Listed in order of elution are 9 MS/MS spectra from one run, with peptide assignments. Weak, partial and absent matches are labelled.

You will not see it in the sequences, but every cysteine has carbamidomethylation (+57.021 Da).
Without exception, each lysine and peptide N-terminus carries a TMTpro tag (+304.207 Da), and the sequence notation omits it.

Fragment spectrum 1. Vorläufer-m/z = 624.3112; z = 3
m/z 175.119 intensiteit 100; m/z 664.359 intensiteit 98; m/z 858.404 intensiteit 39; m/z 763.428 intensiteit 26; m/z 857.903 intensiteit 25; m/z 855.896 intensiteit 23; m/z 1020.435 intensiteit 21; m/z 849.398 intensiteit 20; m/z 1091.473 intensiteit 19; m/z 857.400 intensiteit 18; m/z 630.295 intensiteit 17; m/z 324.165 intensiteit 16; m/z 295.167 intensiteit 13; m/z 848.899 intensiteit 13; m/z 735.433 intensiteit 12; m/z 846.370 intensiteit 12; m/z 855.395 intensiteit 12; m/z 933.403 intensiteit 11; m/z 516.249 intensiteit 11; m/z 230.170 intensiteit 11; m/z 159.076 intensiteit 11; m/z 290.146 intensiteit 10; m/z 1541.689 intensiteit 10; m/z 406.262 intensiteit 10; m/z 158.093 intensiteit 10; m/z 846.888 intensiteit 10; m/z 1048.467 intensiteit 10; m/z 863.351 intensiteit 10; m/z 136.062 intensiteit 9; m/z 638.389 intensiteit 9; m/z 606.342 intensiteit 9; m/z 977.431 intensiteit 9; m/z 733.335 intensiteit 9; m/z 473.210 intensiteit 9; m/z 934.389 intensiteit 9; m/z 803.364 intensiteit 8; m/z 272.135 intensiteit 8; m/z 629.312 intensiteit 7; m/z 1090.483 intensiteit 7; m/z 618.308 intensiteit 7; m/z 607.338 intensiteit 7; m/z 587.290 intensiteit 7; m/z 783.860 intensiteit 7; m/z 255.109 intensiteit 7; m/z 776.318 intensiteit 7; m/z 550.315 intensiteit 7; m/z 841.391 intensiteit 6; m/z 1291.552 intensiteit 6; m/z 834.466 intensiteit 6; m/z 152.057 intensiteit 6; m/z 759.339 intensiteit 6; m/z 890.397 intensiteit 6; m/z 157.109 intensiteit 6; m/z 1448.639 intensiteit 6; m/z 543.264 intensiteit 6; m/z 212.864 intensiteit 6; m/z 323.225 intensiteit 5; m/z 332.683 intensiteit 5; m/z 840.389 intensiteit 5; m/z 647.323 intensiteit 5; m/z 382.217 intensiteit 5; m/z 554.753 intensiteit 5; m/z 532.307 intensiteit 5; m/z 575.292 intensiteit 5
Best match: TGSGGVASSSESNRDR (near certain, 99%)
Mods: only the fixed ones
From protein: Splicing factor 3A subunit 2 (Sf3a2, Q62203)
Neutral mass: 1869.912 Da
Fragment assignments:
  157.109 y1-H2O+
  158.093 y1-NH3+
  159.076 int(AS)
  175.119 y1+
  272.135 y2-H2O+
  290.146 y2+
  324.165 y5++
  406.262 b1+
  473.210 int(SNRD)
  532.307 b3-H2O+
  543.264 y4-NH3+
  550.315 b3+
  554.753 y10++
  607.338 b4+
  618.308 p-H2O+++
  629.312 y5-H2O+
  630.295 y5-NH3+
  647.323 y5+
  664.359 b5+
  733.335 y15++
  735.433 a6+
  759.339 y6-NH3+
  763.428 b6+
  834.466 b7+
  840.389 b15-NH3++
  846.370 y7-NH3+
  933.403 y8-NH3+
  1020.435 y9-NH3+
  1090.483 y10-H2O+
  1091.473 y10-NH3+
  1448.639 y15-NH3+

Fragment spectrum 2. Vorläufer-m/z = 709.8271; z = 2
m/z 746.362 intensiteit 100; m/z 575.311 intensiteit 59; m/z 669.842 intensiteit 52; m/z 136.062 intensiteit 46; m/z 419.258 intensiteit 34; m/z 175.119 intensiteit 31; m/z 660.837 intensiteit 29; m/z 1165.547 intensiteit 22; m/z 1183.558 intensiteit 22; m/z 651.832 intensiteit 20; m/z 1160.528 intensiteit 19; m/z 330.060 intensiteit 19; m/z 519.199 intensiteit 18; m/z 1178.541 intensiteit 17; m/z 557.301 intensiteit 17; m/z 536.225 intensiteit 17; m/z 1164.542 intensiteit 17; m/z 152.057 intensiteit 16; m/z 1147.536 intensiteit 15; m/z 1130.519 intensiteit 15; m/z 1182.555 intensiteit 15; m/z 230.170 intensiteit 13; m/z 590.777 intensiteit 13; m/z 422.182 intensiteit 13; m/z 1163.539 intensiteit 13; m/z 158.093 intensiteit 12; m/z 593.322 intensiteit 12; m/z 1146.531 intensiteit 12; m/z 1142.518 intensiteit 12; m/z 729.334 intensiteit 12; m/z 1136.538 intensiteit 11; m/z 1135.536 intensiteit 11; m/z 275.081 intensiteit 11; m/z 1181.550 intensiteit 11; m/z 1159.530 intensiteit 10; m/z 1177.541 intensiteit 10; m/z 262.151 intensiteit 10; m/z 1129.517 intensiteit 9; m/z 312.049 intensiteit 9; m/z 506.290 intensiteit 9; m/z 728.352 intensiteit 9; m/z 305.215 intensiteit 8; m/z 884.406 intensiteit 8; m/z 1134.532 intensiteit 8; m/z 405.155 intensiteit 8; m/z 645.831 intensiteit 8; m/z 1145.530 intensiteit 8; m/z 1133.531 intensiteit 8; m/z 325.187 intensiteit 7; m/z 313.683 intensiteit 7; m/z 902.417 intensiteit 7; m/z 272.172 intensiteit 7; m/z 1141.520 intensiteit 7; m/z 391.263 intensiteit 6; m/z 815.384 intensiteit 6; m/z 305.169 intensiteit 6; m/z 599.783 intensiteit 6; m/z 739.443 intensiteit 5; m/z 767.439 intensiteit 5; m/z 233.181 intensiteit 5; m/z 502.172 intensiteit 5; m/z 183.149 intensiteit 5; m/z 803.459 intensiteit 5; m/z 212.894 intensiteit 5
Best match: NSS[+79.9663]PLNCSR (near certain, 99%)
Mods: phosphorylation on S3
From protein: ETS-related transcription factor Elf-2 (Elf2, Q9JHC9)
Neutral mass: 1417.640 Da
Fragment assignments:
  158.093 y1-NH3+
  175.119 y1+
  262.151 y2+
  275.081 int(NC)
  305.215 tag ion
  325.187 int(PLN)
  391.263 a1+
  405.155 y3-NH3+
  419.258 b1+
  422.182 y3+
  506.290 b2+
  519.199 y4-NH3+
  536.225 y4+
  575.311 b3-H3PO4+
  660.837 p-H3PO4++
  728.352 y6-H2O+
  729.334 y6-NH3+
  746.362 y6+
  815.384 y7-H3PO4+
  902.417 y8-H3PO4+

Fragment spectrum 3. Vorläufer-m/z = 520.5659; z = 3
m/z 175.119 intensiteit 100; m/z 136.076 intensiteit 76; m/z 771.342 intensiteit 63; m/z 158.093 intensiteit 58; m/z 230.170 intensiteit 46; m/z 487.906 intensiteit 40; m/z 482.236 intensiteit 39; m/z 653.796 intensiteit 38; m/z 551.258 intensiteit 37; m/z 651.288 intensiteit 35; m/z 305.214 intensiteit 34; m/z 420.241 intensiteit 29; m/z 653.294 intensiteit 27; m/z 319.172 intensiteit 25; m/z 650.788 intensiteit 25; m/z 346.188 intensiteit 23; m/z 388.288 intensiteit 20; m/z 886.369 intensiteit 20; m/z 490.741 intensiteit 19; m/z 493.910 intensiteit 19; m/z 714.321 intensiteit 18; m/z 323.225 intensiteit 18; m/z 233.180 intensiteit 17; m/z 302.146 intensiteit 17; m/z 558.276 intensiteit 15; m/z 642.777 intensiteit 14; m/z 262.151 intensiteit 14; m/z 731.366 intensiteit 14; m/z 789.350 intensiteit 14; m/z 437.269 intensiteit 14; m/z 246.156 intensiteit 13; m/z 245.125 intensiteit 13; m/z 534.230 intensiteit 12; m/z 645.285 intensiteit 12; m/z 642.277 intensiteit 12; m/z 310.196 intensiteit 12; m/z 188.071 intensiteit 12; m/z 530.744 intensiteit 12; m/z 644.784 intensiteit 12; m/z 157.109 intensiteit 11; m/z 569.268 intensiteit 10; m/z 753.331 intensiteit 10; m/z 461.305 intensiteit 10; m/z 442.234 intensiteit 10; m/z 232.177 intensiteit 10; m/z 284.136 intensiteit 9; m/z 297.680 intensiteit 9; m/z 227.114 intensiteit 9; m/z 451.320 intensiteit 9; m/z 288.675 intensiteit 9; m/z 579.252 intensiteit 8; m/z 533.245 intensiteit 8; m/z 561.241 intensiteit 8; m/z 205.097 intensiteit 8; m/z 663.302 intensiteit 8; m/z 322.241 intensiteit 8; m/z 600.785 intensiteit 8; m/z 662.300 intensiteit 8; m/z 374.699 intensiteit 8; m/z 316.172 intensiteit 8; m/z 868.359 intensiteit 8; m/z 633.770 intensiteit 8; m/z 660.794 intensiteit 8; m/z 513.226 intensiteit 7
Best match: DRDGYS[+79.9663]YGSR (near certain, 99%)
Mods: phosphorylation on S6
From protein: Serine/arginine-rich splicing factor 6 (Srsf6, Q3TWW8)
Neutral mass: 1558.676 Da
Fragment assignments:
  136.076 Y immonium
  157.109 y1-H2O+
  158.093 y1-NH3+
  175.119 y1+
  245.125 y2-NH3+
  262.151 y2+
  288.675 b2++
  302.146 y3-NH3+
  305.214 tag ion
  319.172 y3+
  346.188 b3++
  374.699 b4++
  420.241 b1+
  482.236 y4+
  487.906 p-H3PO4+++
  490.741 b6-H3PO4++
  551.258 y5-H3PO4+
  600.785 b8-H3PO4++
  714.321 y6-H3PO4+
  731.366 b4-NH3+
  771.342 y7-H3PO4+
  886.369 y8-H3PO4+

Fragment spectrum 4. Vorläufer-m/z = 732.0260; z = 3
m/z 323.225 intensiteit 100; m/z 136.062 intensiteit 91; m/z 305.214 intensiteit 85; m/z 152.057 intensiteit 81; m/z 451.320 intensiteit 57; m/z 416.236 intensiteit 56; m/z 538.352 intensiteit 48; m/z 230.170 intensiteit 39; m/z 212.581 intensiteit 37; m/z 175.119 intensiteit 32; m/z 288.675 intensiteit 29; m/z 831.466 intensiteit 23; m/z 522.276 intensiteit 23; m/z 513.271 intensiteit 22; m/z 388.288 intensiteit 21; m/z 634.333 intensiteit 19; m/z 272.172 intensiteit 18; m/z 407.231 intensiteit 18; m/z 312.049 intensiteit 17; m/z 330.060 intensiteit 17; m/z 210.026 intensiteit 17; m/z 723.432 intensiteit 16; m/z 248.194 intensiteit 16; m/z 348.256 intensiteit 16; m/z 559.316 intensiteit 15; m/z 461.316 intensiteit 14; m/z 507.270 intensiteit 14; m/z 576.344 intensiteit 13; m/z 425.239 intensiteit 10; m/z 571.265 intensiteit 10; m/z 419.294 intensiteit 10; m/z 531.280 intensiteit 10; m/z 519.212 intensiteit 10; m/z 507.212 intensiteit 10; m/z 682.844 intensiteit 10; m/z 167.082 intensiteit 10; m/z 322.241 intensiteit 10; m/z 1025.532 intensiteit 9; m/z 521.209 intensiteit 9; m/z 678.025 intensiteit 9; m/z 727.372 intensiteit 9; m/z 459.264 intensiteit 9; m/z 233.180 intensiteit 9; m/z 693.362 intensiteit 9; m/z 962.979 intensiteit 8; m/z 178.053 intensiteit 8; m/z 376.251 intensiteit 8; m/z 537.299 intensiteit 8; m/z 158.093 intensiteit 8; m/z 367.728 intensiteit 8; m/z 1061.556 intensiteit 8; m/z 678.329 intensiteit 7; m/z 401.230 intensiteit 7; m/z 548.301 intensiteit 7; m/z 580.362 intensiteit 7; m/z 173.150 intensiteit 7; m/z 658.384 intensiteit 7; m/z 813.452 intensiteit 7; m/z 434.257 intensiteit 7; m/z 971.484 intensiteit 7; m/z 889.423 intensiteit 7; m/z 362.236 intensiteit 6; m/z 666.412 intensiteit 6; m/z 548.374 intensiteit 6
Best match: RDVSS[+79.9663]PDESNGQSK (very likely, 90%); or RDVS[+79.9663]SPDESNGQSK (long shot, 10%)
These differ only in where the modification sits.
Mods: phosphorylation on S5
From protein: Zinc finger and BTB domain-containing protein 14 (Zbtb14, Q08376)
Neutral mass: 2193.056 Da
Fragment assignments (first sequence):
  288.675 b2++
  305.214 tag ion
  416.236 b5-H3PO4++
  451.320 y1+
  461.316 b1+
  522.276 b7-H3PO4++
  538.352 y2+
  559.316 b2-NH3+
  571.265 b7++
  576.344 b2+
  658.384 b3-NH3+
  666.412 y3+
  723.432 y4+
  831.466 b5-H3PO4+

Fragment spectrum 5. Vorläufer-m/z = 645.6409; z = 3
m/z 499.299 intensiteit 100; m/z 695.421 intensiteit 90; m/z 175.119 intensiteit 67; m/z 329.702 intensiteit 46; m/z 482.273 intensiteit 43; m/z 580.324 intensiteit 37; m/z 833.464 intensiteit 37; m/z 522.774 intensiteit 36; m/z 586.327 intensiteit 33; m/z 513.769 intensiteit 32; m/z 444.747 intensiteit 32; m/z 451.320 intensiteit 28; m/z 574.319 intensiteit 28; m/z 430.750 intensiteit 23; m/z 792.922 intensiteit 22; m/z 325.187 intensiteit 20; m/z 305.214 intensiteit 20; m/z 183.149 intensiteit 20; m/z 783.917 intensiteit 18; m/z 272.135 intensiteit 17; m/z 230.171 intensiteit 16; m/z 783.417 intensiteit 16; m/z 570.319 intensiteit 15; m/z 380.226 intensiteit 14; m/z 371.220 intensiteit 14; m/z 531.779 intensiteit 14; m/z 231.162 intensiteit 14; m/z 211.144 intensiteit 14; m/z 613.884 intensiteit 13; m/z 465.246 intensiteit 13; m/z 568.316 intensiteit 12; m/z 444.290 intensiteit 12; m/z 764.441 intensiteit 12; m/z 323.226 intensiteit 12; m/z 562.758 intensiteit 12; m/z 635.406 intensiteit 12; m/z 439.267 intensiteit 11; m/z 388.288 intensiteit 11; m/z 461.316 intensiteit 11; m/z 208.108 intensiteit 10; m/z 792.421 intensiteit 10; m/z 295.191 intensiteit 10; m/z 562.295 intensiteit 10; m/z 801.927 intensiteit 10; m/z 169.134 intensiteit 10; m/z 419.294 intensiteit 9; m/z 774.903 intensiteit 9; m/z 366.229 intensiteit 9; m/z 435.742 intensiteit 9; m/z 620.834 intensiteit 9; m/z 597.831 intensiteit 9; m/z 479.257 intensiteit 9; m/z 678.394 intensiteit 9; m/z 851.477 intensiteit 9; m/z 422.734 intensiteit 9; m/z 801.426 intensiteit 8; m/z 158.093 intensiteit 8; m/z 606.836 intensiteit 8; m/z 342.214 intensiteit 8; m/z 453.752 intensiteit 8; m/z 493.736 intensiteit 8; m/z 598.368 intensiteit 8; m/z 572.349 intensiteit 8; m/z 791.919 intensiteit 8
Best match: RQS[+79.9663]TESS[+79.9663]PVPLNR (very likely, 90%)
Mods: phosphorylation on S3 and phosphorylation on S7
From protein: Bromodomain adjacent to zinc finger domain protein 1A (Baz1a, O88379)
Neutral mass: 1933.901 Da
Fragment assignments:
  158.093 y1-NH3+
  175.119 y1+
  183.149 int(PL-CO)
  211.144 int(PL)
  231.162 b1++
  272.135 y2-NH3+
  295.191 b2++
  305.214 tag ion
  325.187 int(PLN)
  329.702 b3-H3PO4++
  380.226 b4-H3PO4++
  444.747 b5-H3PO4++
  461.316 b1+
  482.273 y4-NH3+
  493.736 b5++
  499.299 y4+
  572.349 b2-NH3+
  598.368 y5+
  678.394 y6-NH3+
  695.421 y6+
  764.441 y7-H3PO4+
  851.477 y8-H3PO4+

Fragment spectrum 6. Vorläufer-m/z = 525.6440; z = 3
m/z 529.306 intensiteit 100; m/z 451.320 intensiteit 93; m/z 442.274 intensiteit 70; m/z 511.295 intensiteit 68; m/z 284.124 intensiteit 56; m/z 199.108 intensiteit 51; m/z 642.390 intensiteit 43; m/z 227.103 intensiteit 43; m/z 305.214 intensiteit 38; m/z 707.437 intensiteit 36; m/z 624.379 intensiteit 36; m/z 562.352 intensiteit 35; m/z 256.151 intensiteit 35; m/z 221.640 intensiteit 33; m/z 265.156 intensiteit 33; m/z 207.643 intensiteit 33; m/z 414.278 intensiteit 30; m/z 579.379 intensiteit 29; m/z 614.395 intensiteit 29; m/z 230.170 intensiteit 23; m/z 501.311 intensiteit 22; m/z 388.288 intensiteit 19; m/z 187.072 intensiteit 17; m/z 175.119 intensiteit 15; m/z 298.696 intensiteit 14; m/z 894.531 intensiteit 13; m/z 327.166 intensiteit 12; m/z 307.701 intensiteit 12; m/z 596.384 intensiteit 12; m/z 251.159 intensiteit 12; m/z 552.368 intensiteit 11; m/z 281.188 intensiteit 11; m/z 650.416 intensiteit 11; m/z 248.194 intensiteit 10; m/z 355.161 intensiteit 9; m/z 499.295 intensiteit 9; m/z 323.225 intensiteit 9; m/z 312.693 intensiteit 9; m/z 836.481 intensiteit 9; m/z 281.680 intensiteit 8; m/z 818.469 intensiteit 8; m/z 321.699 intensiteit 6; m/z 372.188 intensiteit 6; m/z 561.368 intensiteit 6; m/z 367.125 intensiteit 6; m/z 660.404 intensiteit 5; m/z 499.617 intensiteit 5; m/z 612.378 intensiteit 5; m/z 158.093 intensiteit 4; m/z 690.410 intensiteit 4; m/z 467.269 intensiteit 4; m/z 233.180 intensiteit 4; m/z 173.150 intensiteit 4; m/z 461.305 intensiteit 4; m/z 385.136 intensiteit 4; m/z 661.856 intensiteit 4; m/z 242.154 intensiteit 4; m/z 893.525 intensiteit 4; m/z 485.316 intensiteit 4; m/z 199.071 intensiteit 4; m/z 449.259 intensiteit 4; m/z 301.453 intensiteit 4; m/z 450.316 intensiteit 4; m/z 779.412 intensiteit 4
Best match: HSLPEGAQK (near certain, 99%)
Mods: only the fixed ones
From protein: Hemogen (Hemgn, Q9ERZ0)
Neutral mass: 1573.910 Da
Fragment assignments:
  187.072 int(EG)
  199.108 int(PE-CO)
  221.640 b1++
  227.103 int(PE)
  256.151 b2-H2O++
  265.156 b2++
  281.680 y2-NH3++
  284.124 int(PEG)
  305.214 tag ion
  312.693 b3-H2O++
  321.699 b3++
  355.161 int(PEGA)
  414.278 a1+
  442.274 b1+
  451.320 y1+
  467.269 y6++
  501.311 a2+
  511.295 b2-H2O+
  529.306 b2+
  561.368 y2-H2O+
  562.352 y2-NH3+
  579.379 y2+
  614.395 a3+
  624.379 b3-H2O+
  642.390 b3+
  650.416 y3+
  690.410 y4-NH3+
  707.437 y4+
  818.469 y5-H2O+
  836.481 y5+

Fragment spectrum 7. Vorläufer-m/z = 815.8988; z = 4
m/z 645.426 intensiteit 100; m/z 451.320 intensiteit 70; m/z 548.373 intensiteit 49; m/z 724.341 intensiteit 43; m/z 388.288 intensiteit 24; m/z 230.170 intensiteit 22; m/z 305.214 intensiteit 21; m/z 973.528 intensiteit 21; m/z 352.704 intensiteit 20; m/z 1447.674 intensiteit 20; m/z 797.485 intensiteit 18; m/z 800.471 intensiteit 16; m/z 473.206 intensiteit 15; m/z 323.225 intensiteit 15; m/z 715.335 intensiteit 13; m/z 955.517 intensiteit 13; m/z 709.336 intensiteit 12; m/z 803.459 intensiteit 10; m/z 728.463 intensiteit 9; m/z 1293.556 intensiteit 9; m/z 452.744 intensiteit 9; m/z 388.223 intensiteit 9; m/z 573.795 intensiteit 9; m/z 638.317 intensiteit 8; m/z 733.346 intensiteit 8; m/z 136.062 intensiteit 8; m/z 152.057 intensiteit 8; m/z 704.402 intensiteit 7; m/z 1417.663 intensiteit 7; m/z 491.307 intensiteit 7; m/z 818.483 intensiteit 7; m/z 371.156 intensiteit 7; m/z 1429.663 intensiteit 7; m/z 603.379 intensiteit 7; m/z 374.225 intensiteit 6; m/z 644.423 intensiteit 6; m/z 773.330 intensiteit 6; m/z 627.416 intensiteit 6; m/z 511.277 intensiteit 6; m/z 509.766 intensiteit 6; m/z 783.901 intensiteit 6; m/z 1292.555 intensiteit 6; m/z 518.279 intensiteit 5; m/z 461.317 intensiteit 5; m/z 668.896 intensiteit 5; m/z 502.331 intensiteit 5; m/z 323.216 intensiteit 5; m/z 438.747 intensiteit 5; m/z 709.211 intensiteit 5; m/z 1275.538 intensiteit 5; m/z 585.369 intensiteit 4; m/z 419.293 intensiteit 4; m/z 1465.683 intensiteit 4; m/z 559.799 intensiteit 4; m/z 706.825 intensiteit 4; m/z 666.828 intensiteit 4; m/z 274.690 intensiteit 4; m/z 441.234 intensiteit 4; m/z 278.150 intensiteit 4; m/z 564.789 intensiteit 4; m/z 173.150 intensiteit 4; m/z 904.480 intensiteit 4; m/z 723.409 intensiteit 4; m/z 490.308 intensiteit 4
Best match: RSSS[+79.9663]AENQEGDPGTDKST[+79.9663]PPK (toss-up, 40%); or RSS[+79.9663]SAENQEGDPGTDKST[+79.9663]PPK (long shot, 20%); or RS[+79.9663]SSAENQEGDPGTDKST[+79.9663]PPK (long shot, 20%); or RSSS[+79.9663]AENQEGDPGTDKS[+79.9663]TPPK (long shot, 5%)
These differ only in where the modification sits.
From protein: Histone-lysine N-methyltransferase NSD2 (Nsd2, Q8BVE8)
Neutral mass: 3259.566 Da
Fragment assignments (first sequence):
  274.690 y2++
  305.214 tag ion
  323.216 y3++
  352.704 b4-H3PO4++
  371.156 int(DPGT)
  388.223 b5-H3PO4++
  451.320 y1+
  452.744 b6-H3PO4++
  461.317 b1+
  509.766 b7-H3PO4++
  548.373 y2+
  573.795 b8-H3PO4++
  627.416 y3-H2O+
  638.317 b9-H3PO4++
  645.426 y3+
  666.828 b10-H3PO4++
  704.402 b4-H3PO4+
  724.341 b11-H3PO4++
  728.463 y4-H3PO4+
  773.330 b11++
  803.459 int(PGTDK)
  904.480 b6-H3PO4+
  1447.674 b11-H3PO4+

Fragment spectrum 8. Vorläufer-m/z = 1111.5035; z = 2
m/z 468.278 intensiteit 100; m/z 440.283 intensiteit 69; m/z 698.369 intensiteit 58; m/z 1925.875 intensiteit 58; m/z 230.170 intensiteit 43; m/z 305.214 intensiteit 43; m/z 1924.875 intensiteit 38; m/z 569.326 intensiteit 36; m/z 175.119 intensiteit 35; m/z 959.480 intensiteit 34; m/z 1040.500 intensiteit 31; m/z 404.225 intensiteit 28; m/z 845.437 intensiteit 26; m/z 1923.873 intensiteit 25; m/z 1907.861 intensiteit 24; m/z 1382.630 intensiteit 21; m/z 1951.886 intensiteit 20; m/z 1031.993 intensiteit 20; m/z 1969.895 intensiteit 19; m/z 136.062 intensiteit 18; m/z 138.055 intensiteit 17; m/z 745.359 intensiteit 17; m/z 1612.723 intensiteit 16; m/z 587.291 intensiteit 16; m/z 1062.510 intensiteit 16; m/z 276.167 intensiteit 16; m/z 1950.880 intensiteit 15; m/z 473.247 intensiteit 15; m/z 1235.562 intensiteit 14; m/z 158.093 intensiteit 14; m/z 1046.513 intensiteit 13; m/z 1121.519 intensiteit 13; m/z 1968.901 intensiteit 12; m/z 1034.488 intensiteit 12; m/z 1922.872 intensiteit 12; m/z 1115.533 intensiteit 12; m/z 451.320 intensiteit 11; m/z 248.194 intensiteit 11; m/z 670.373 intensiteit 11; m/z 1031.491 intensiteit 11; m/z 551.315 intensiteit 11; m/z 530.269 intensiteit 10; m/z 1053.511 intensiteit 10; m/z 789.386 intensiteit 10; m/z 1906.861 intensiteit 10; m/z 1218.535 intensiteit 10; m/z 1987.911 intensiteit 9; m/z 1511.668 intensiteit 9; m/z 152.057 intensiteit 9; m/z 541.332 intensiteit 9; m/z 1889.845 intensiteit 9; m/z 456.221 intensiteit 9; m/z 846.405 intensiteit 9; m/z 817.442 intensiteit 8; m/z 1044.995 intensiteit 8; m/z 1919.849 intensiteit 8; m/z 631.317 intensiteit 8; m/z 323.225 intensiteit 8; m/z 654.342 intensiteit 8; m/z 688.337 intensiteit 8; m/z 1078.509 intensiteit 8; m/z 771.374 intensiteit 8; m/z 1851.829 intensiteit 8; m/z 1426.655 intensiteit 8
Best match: YTEFNSSTTGTGTS[+79.9663]QTR (very likely, 95%)
Mods: phosphorylation on S14
From protein: Adhesion G protein-coupled receptor E5 (Adgre5, Q9Z0M6)
Neutral mass: 2220.992 Da
Fragment assignments:
  158.093 y1-NH3+
  175.119 y1+
  276.167 y2+
  305.214 tag ion
  404.225 y3+
  440.283 a1+
  468.278 b1+
  473.247 y4-H3PO4+
  541.332 a2+
  551.315 b2-H2O+
  569.326 b2+
  631.317 y6-H3PO4+
  670.373 a3+
  698.369 b3+
  789.386 y8-H3PO4+
  817.442 a4+
  845.437 b4+
  959.480 b5+
  1046.513 b6+
  1062.510 p-H3PO4++
  1078.509 y11-H3PO4+
  1115.533 b7-H2O+
  1426.655 y14-H3PO4+

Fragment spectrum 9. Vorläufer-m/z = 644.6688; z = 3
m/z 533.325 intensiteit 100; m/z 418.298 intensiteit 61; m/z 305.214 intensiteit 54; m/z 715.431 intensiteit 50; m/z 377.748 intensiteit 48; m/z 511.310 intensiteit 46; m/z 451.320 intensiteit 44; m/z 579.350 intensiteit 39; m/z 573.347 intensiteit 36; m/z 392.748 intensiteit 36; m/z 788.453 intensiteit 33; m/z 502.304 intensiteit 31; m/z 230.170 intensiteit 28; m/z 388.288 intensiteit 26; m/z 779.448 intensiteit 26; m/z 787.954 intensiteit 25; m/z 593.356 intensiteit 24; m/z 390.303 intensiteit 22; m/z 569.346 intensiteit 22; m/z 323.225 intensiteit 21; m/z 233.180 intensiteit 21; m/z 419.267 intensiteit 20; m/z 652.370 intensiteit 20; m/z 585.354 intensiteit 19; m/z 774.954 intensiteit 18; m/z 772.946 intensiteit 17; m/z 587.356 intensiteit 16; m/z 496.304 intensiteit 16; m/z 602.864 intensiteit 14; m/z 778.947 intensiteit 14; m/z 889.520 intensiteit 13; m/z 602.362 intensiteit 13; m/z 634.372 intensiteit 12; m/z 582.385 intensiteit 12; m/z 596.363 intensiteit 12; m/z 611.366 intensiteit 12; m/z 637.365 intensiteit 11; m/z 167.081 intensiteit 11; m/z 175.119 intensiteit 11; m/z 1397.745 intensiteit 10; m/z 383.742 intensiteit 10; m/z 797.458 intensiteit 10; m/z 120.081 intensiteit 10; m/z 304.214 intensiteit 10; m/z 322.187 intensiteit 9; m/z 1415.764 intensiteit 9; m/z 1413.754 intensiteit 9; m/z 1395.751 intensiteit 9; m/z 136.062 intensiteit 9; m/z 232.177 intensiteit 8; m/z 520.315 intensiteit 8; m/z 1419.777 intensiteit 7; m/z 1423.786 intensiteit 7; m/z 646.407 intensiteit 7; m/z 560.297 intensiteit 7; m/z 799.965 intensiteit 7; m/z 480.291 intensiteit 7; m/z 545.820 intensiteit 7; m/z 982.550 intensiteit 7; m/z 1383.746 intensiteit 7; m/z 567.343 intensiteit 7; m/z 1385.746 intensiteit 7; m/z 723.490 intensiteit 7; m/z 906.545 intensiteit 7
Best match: IDIS[+79.9663]PST[+79.9663]FRK (very likely, 95%); or IDIS[+79.9663]PS[+79.9663]TFRK (long shot, 5%)
These differ only in where the modification sits.
Mods: phosphorylation on S4 and phosphorylation on T7
From protein: Thyroid hormone receptor-associated protein 3 (Thrap3, Q569Z6)
Neutral mass: 1930.985 Da
Fragment assignments (first sequence):
  120.081 F immonium
  304.214 y2++
  305.214 tag ion
  377.748 y3++
  390.303 a1+
  418.298 b1+
  419.267 y4-H3PO4++
  451.320 y1+
  511.310 y6-H3PO4++
  533.325 b2+
  560.297 y6++
  646.407 b3+
  715.431 b4-H3PO4+

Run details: This sample is of Mus musculus origin. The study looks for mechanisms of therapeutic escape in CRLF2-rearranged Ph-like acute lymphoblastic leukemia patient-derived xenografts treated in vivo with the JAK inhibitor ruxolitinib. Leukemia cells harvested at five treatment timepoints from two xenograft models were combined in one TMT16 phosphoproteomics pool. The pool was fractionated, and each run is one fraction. Sample conditions: run type: fraction series; material: leukemia cells from xenograft; health: CRLF2-rearranged Ph-like B-cell acute lymphoblastic leukemia; treatment: ruxolitinib in vivo; extract: TiO2 phosphopeptide enrichment; mixed channels: ruxolitinib 0, 3, 7, 28, 56 days in two xenograft models; fraction: 13. The enzyme used for digestion was trypsin. Fragmentation: HCD; instrument: Q Exactive HF.